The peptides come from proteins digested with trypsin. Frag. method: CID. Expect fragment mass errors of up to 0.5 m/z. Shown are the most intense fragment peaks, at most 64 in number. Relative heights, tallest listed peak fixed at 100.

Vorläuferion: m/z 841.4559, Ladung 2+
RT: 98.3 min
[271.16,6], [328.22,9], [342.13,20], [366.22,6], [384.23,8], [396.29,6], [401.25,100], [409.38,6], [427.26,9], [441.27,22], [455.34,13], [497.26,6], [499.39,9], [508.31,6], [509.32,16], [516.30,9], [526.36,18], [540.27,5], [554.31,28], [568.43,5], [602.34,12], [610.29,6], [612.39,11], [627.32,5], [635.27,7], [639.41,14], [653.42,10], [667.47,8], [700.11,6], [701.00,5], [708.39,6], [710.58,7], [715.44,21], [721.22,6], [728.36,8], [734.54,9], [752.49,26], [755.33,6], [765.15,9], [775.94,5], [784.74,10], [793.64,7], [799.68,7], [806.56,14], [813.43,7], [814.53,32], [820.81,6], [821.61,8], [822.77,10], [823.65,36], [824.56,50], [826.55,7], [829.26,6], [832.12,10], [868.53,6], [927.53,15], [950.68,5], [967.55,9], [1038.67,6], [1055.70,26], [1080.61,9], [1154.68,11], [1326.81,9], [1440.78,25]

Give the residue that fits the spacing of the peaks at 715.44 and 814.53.
Observed 99.09, residue mass 99.07, matched to valine (V).

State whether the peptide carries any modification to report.
Yes, list a heavy SILAC label on K15.

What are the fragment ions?
- a3, 328.22
- b4-NH3, 396.29
- y8-H2O(2+), 455.34
- y5, 602.34
- b6-NH3, 610.29
- b6, 627.32
- y6, 715.44
- b7, 755.33
- y14-H2O(2+), 775.94
- y7, 814.53
- b8, 868.53
- y8, 927.53
- b9, 967.55
- y9-NH3, 1038.67
- y9, 1055.70
- b10, 1080.61
- y10, 1154.68
- y12, 1326.81
- y13, 1440.78

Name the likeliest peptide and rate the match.
IQNGDVQIVINTMTK[Label:13C(6)15N(2)] (0.99)

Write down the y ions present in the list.
y5, y6, y7, y8, y9, y10, y12 and y13.

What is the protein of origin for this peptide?
Carbamoyl phosphate synthase large chain (carB, A6QGA4), residues 997 to 1011.